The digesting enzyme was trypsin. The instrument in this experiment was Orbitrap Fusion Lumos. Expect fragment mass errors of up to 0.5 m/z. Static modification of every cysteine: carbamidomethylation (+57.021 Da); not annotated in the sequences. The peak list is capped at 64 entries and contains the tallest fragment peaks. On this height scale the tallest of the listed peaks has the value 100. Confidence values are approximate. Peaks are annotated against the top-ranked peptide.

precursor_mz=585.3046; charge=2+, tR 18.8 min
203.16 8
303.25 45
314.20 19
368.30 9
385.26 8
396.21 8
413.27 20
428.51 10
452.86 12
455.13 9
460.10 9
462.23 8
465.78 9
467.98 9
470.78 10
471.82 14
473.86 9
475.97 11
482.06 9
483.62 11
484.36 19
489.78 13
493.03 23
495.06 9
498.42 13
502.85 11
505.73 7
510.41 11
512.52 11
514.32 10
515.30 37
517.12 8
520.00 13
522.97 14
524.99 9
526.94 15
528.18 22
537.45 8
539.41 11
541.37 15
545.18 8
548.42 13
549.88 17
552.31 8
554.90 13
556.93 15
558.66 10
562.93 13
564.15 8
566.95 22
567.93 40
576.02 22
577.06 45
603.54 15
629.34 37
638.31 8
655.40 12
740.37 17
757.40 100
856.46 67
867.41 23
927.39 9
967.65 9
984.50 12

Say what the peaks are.
303.25 [y2+]; 515.30 [y4+]; 629.34 [y5+]; 757.40 [y6+]; 856.46 [y7+]; 984.50 [y8+]; 493.03 [y8++]; 556.93 [y10++]; 314.20 [b4+]; 413.27 [b5+]; 541.37 [b6+]; 655.40 [b7+]; 867.41 [b9+]; 740.37 [y6-NH3+]; 396.21 [b5-NH3+]; 638.31 [b7-NH3+]; 385.26 [a5+]

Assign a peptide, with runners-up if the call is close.
GGAQVQNPDKR (99%)

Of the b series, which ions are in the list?
b4, b5, b6, b7 and b9.

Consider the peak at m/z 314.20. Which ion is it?
What appears at m/z 314.20 is b4+, namely the first 4 residues (GGAQ), charge 1+.

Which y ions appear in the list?
y2, y4, y5, y6, y7, y8 and y10.